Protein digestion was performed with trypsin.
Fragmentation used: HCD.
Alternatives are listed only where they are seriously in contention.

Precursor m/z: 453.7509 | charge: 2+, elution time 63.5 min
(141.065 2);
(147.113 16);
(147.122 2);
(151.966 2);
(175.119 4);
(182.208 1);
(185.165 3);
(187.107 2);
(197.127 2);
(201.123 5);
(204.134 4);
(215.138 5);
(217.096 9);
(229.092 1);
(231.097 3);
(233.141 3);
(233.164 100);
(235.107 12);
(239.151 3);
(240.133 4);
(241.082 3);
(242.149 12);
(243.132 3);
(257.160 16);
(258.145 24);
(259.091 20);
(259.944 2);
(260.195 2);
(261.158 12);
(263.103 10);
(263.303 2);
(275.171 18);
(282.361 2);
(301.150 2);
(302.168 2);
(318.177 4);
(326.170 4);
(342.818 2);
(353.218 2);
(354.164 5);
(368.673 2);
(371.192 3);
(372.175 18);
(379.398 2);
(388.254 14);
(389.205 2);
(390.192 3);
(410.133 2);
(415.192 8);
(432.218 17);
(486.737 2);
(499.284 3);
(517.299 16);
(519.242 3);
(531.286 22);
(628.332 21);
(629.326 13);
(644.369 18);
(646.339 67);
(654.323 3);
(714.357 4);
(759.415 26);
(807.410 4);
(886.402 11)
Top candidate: FIEEIQK (secure, 98%)
Molecular formula: C42H67N9O13; Monoisotopic mass: 905.4858 Da; Intensity explained: 67%; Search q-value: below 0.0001; Order not fixed by the main ion series: none
Annotation: y1 (147.113) | y2 (275.171) | y3 (388.254) | y4 (517.299) | y5 (646.339) | y6 (759.415) | b2 (261.158) | b4 (519.242) | y2-H2O (257.160) | y2-NH3 (258.145) | y4-H2O (499.284) | y5-H2O (628.332) | a2 (233.164) | int. IE-CO (215.138) | int. EE-CO (231.097) | int. EE-H2O (241.082) | int. IQ (242.149) | int. IE (243.132) | int. EE (259.091) | int. IEE-H2O (354.164) | int. EIQ (371.192) | int. IEE (372.175)